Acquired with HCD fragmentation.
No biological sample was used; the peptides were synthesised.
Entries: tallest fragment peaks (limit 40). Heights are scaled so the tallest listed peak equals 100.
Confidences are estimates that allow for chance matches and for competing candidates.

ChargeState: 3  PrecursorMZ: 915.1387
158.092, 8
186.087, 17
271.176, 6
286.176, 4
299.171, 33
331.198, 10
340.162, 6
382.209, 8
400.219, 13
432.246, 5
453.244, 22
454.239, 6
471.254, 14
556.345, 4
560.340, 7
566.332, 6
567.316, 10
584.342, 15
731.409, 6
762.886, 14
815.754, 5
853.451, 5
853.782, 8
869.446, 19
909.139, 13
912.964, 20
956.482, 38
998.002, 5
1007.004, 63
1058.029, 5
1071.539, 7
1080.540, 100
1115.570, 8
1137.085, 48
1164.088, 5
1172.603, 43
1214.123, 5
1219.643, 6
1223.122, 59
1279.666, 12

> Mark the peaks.
331.198: y3 +PSK
432.246: y4 +T
560.340: y5 +K
1115.570: y10
762.886: y14^2
869.446: y16^2 +GR
912.964: y17^2 +S
956.482: y18^2 +S
1007.004: y19^2 +T
1080.540: y20^2 +F
1137.085: y21^2 +L
1172.603: y22^2 +A
1223.122: y23^2 +T
815.754: y23^3
1279.666: y24^2 +L
853.451: y24^3
186.087: b2 +NA
299.171: b3 +L
400.219: b4 +T
471.254: b5 +A
584.342: b6 +L
731.409: b7 +F
1219.643: b12
998.002: y19-18^2
1071.539: y20-18^2
1164.088: y22-17^2
1214.123: y23-18^2
382.209: b4-18
453.244: b5-18
566.332: b6-18
567.316: b6-17
158.092: a2
271.176: a3
556.345: a6
909.139: parent-18^3
286.176: int(ALT)
340.162: int(QPN)
853.782: y24^3 13C

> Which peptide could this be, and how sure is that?
NALTALFTSSGRPPSQPNTQDKTPSK, probability 0.99